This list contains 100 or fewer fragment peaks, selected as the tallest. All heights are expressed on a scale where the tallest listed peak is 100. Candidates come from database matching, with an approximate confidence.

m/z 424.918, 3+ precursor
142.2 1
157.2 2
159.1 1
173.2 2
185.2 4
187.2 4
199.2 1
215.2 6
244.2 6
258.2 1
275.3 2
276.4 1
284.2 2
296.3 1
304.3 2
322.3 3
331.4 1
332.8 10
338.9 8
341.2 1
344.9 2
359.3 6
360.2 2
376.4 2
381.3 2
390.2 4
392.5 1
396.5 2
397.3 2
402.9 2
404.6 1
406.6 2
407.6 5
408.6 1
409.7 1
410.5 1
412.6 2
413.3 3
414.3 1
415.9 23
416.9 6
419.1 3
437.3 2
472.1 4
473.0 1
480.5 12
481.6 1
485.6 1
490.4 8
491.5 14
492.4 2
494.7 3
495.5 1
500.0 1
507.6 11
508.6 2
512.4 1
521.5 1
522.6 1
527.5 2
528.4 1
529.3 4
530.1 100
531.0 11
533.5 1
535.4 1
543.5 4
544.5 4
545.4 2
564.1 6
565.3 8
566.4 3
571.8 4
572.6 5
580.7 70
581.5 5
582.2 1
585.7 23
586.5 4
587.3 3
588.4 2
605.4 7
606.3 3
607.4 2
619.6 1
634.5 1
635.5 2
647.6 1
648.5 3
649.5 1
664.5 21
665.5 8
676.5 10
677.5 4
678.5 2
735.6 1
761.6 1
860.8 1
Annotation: 480.5 [y8^2+] | 530.1 [y9^2+] | 580.7 [y10^2+] | 215.2 [b2] | 413.3 [b4] | 564.1 [b10^2+] | 187.2 [a2]
Proposed peptide: ITVVVIDEEKK, probability 99%
Modifications: none
Molecular formula: C57H101N13O19
Theoretical neutral mass: 1271.7337 Da
Intensity explained: 37%
Bonds covered: 5 of 10
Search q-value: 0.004
Observed mass: 1271.732 Da
Stretches of unproven order: V5-K10

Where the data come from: The biological material was derived from Selaginella moellendorffii. Experimental condition: run type: fraction series; material: green tissue; extract: native protein extract, size exclusion chromatography; fraction: SEC fraction 26. The digest was prepared with trypsin. The mass spectrometer used for acquisition was Orbitrap Fusion Lumos. Expect fragment mass errors of up to 0.5 m/z.